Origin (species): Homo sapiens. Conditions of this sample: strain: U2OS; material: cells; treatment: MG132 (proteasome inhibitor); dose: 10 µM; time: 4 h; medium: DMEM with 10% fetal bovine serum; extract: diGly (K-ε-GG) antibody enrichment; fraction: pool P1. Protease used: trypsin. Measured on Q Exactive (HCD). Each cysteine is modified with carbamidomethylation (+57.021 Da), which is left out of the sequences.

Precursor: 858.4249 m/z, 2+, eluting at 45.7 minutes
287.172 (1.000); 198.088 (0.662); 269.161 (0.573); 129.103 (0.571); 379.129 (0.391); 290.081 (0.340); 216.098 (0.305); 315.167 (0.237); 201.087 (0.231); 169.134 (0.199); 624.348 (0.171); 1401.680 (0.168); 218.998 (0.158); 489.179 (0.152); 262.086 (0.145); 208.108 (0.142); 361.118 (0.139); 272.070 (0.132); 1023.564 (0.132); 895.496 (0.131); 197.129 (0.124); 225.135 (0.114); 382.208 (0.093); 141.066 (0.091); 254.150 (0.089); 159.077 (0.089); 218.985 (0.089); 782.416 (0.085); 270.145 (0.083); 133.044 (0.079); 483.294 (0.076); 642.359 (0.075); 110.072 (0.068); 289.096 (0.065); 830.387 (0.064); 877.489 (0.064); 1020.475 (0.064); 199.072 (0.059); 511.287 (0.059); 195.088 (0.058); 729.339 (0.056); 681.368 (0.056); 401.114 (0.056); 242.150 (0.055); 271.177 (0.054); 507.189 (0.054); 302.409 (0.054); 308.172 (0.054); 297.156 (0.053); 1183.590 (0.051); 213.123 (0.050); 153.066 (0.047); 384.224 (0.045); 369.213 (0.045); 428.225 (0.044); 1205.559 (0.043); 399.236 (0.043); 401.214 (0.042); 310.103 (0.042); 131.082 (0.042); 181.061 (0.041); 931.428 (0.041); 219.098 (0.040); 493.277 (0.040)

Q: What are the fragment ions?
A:
a4+: 287.172
b3-H2O+: 198.088
y3+: 379.129
b3+: 216.098
b4+: 315.167
y2-H2O+: 201.087
PVGQK(+114.04) internal: 624.348
y12+: 1401.680
y4-H2O+: 489.179
y3-H2O+: 361.118
PVGQ internal: 382.208
b2-H2O+: 141.066
GVP internal: 254.150
b2+: 159.077
imm. C(cam): 133.044
a6+: 483.294
y8+: 1020.475
b6+: 511.287
PVGQK(+114.04)G internal: 681.368
y4+: 507.189
b4-H2O+: 297.156
GQK(+114.04) internal: 428.225
y10+: 1205.559
K(+114.04)GT internal: 401.214
a2+: 131.082
y2+: 219.098
b6-H2O+: 493.277

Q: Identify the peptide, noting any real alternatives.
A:
1. GTGVPVGQK(+114.04)GTLQCEA | 0.99

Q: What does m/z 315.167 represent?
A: m/z 315.167 = b4+; the first 4 residues (GTGV), charge 1+.

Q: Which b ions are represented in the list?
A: b2, b3, b4 and b6.